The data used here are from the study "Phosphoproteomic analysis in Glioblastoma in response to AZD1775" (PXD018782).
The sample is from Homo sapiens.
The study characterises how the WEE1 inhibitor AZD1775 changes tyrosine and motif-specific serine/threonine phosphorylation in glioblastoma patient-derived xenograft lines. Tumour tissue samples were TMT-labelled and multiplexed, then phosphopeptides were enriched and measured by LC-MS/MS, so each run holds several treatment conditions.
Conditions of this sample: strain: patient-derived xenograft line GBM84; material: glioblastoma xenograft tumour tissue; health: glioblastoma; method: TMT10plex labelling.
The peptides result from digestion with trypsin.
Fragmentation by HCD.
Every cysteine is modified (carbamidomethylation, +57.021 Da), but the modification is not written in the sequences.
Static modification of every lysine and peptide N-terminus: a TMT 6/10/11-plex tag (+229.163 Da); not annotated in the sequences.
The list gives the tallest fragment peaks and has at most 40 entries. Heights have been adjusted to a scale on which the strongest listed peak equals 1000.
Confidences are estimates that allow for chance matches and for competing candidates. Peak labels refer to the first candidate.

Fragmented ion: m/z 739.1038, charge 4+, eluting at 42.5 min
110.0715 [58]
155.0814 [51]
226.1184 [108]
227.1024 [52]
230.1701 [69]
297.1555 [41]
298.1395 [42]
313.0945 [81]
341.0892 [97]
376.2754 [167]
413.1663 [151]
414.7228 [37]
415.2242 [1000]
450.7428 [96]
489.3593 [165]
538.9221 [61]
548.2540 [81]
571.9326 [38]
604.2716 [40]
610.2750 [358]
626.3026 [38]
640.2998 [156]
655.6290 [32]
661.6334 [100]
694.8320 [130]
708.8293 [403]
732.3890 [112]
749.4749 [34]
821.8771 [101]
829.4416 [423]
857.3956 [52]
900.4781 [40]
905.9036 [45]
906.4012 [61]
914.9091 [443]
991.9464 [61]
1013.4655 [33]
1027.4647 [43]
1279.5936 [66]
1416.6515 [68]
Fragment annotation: 110.07 (H immonium) | 155.08 (int(PG)) | 226.12 (int(PGA)) | 227.10 (int(PE)) | 230.17 (cleaved tag) | 297.16 (int(PGAA)) | 298.14 (int(PEA)) | 313.09 (int(PY[Phospho]-CO)) | 341.09 (int(PY[Phospho])) | 376.28 (y1) | 413.17 (int(PEAD)) | 415.22 (y4++) | 450.74 (y5++) | 489.36 (y2) | 548.25 (b11+++) | 571.93 (b12+++) | 610.28 (b13+++) | 640.30 (b8++) | 661.63 (b15+++) | 708.83 (b9++) | 732.39 (y3) | 821.88 (b11++) | 829.44 (y4) | 857.40 (b12++) | 900.48 (y5) | 905.90 (b13-H2O++) | 906.40 (b13-NH3++) | 914.91 (b13++) | 991.95 (b15++) | 1027.46 (b16++) | 1279.59 (b8) | 1416.65 (b9)
Putative peptide: YCRPESQEHPEADPGAAPY[Phospho]LK
Estimated confidence: 99%
Modified residues: phosphorylation on Y19
Calculated monoisotopic mass: 2952.3883 Da
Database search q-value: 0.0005
Protein: Isoform Del-701 of Signal transducer and activator of transcription 3 (STAT3, P40763-2)
Species: Homo sapiens
Neutral mass: 2952.386 Da
Stretches of unproven order: Y1-E8, P10-E11, P14-G15